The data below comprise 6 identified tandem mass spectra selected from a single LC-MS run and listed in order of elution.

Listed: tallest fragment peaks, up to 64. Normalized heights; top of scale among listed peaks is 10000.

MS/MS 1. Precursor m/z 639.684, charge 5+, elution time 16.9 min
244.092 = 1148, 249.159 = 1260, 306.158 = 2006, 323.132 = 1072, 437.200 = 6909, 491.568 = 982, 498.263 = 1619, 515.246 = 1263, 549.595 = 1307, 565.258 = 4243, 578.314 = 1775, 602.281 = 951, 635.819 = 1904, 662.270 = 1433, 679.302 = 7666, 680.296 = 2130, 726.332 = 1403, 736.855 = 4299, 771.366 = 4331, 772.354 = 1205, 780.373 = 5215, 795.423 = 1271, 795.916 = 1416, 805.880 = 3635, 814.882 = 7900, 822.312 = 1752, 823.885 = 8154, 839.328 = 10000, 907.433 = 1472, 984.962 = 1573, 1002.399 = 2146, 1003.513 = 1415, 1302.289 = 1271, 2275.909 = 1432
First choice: AKKFQRQHMDSDSSPSSSSTYC(cam)NQMMR
Reliability: high
Observed mass: 3193.384 Da
Labelled peaks: y2 +MR = 306.158, y3 +M = 437.200, y4 +Q = 565.258, y5 +N = 679.302, y6 +C(cam) = 839.328, y7 +Y = 1002.399, b9^2 = 578.314, b10^2 +D = 635.819, b12^2 +SD = 736.855, b12^3 = 491.568, b13^2 +S = 780.373, b14^2 +S = 823.885, b14^3 = 549.595, y5-NH3 = 662.270, y6-NH3 = 822.312, b13-H2O^2 = 771.366, b14-H2O^2 = 814.882

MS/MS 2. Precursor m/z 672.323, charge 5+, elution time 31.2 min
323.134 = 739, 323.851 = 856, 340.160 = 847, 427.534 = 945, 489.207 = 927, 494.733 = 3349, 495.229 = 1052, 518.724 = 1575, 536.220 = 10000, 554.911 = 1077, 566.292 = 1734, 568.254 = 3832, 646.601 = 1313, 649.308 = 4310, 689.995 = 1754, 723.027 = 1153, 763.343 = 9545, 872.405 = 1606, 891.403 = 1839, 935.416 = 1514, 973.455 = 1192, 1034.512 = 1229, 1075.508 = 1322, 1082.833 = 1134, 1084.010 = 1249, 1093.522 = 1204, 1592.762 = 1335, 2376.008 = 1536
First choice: KNC(cam)HHSGSQVPLIHC(cam)NLTTPSPQNISNC(cam)R picked at isotope +1
Reliability: high
Observed mass: 3356.579 Da (M+1 peak)
Labelled peaks: y4 = 536.220, y5 +I = 649.308, y6 +N = 763.343, y7 +Q = 891.403, y8^2 +P = 494.733, y9 +S = 1075.508, b9^2 = 518.724, b10^2 +V = 568.254, b16^2 = 935.416, y15-H2O^2 = 872.405, b19-H2O^2 = 1084.010, internal-PQN = 340.160, internal-C(cam)NLT = 489.207

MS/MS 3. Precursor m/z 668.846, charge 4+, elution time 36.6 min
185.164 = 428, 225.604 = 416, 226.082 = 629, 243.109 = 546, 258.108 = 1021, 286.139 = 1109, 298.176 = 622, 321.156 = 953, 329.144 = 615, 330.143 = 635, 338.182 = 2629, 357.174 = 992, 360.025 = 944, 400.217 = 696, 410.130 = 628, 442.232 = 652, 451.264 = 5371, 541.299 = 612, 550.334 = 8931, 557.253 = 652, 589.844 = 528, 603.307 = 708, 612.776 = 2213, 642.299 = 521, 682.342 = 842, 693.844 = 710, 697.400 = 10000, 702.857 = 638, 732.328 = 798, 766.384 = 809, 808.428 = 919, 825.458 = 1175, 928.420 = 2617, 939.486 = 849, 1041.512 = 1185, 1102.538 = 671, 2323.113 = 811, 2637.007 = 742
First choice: AVDAALKKYNSQNQSNNQFVLYR picked at isotope +1
Reliability: high
Observed mass: 2671.355 Da (M+1 peak)
Labelled peaks: y2 +YR = 338.182, y3 +L = 451.264, y4 +V = 550.334, y5 +F = 697.400, y6 +Q = 825.458, y7 +N = 939.486, b3 +AVD = 286.139, b4 +A = 357.174, b6 +AL = 541.299, b14^2 = 766.384, y2-NH3 = 321.156, y6-NH3 = 808.428, b13-NH3^2 = 693.844, b20-NH3^2 = 1102.538, internal-QN = 243.109, internal-DAA = 258.108

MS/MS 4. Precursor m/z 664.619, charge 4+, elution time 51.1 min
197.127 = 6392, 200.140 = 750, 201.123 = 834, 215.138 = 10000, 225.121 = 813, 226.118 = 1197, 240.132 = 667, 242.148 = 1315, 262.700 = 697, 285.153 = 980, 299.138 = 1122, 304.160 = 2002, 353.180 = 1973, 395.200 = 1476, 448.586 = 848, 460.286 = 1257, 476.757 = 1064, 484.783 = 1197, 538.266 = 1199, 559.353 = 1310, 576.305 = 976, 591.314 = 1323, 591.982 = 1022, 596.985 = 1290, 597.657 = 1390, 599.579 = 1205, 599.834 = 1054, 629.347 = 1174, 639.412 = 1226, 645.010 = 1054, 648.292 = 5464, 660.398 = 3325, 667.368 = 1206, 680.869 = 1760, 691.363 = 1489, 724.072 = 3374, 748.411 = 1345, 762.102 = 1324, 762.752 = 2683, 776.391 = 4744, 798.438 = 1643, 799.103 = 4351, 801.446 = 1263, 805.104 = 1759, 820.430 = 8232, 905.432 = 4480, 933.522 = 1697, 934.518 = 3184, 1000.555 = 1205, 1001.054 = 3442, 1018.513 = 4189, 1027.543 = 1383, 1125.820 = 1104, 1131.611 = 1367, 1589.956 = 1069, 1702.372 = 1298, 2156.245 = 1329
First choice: EIQNAVNGVKQIKTLIEKTNEER picked at isotope +1
Reliability: high
Observed mass: 2654.447 Da (M+1 peak)
Labelled peaks: y2 +ER = 304.160, y5 +TNE = 648.292, y6 +K = 776.391, y7 +E = 905.432, y8 +I = 1018.513, y9 +L = 1131.611, y11^2 +KT = 680.869, y13^2 +QI = 801.446, y17^2 = 1000.555, y17^3 = 667.368, y19^3 +AV = 724.072, y20^3 +N = 762.102, b11^2 = 591.314, y16-H2O^2 = 934.518, b2-H2O = 225.121, b3-H2O = 353.180, b5-H2O = 538.266, a2 = 215.138, internal-IQ = 242.148, internal-NAV = 285.153, y17^2 iso1 = 1001.054

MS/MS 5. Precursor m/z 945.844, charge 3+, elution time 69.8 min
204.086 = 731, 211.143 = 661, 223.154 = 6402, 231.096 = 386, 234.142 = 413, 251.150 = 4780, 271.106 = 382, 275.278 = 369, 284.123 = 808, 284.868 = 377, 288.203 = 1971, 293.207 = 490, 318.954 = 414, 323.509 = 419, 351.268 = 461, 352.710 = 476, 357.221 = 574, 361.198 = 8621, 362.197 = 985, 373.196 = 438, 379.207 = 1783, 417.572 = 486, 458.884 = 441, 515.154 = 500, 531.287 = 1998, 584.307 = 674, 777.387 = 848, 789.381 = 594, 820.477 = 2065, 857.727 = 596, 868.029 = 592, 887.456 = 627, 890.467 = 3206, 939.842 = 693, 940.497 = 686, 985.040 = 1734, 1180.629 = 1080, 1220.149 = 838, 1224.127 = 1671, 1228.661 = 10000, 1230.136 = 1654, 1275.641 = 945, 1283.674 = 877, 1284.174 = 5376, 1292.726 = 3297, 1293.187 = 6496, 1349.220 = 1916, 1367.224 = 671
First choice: HIQPGAFDTLDRLLELKLQDNELR picked at isotope +1
Reliability: high
Observed mass: 2834.510 Da (M+1 peak)
Labelled peaks: y2 +LR = 288.203, y4 +NE = 531.287, y7 +LQD = 887.456, y13^2 = 820.477, y21^2 = 1228.661, y23^2 +IQ = 1349.220, b2 +HI = 251.150, b3 +Q = 379.207, y21-NH3^2 = 1220.149, y22-H2O^2 = 1283.674, y22-NH3^2 = 1284.174, b3-H2O = 361.198, a2 = 223.154

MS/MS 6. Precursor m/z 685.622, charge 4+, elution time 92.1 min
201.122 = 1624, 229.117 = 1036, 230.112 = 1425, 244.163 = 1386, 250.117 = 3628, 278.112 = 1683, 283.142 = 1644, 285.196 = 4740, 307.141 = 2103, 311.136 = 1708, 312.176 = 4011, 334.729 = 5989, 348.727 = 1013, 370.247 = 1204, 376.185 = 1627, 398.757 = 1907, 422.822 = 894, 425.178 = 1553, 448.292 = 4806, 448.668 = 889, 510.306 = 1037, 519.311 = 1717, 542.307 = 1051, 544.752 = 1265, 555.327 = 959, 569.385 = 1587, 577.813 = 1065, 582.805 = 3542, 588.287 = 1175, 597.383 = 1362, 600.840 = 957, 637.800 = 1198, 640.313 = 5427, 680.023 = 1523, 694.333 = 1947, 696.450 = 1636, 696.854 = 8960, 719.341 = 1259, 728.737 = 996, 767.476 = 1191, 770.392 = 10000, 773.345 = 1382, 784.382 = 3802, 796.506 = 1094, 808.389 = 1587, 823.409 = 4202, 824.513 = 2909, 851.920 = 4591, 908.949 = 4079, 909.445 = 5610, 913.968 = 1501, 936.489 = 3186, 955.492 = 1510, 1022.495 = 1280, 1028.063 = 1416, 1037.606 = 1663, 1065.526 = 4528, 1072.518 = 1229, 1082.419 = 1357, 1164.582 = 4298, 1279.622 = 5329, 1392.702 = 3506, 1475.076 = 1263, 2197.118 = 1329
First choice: ARKQIVAGVNYFLDVELGRTTC(cam)TK
Reliability: very high
Observed mass: 2738.459 Da
Labelled peaks: y7 = 823.409, y8 +L = 936.489, y9 +E = 1065.526, y10 +V = 1164.582, y10^2 = 582.805, y11 +D = 1279.622, y11^2 = 640.313, y12 +L = 1392.702, y12^2 = 696.854, y13^2 +F = 770.392, y14^2 +Y = 851.920, y15^2 +N = 908.949, y18^2 +AGV = 1022.495, b5 = 597.383, b6 +V = 696.450, b6^2 = 348.727, b7 +A = 767.476, b8 +G = 824.513, b10 +VN = 1037.606, b10^2 = 519.311, b11^2 +Y = 600.840, b10-H2O^2 = 510.306, a5 = 569.385, a8 = 796.506, internal-LD-CO = 201.122, internal-LD = 229.117, internal-NY-CO = 250.117, internal-NY = 278.112, internal-YF-CO = 283.142, internal-YF = 311.136, internal-FLD = 376.185, internal-NYF = 425.178, y15^2 iso1 = 909.445

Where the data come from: Organism of origin: Homo sapiens. Sample conditions: material: urine; method: MStern blot, Q Exactive, 75 min gradient, DDA. Digest: trypsin. Peptide fragmentation: HCD.